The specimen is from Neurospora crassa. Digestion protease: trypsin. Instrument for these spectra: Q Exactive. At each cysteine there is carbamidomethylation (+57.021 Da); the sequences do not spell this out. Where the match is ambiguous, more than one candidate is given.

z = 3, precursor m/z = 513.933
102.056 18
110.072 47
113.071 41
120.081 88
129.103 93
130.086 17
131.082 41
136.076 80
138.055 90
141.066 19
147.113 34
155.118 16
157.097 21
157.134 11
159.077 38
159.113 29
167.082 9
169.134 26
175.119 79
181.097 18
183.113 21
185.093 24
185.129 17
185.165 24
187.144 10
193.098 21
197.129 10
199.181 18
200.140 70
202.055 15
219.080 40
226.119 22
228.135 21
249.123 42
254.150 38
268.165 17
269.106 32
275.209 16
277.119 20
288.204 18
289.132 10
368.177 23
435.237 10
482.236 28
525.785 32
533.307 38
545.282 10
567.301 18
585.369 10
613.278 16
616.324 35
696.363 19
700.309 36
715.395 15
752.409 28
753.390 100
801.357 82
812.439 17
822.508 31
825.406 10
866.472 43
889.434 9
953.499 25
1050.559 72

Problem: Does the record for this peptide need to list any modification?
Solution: Yes, modified as follows: oxidation on M5.

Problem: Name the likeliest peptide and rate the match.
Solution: GTLAM[Oxidation]PSIGYGSNKK
Confidence: confident, 99%

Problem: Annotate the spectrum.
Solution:
mz,ion
753.390,y7
129.103,y1-H2O
136.076,immonium Y
1050.559,y10
866.472,y8
131.082,a2
159.077,b2
254.150,b3-H2O
533.307,y5
147.113,y1
525.785,y10++
953.499,y9
141.066,b2-H2O
696.363,y6
130.086,y1-NH3
275.209,y2

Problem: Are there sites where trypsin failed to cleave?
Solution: The number of missed sites is 1: after K14.

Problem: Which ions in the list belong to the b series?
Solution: b2.

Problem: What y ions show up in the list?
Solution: y1, y2, y5, y6, y7, y8, y9 and y10.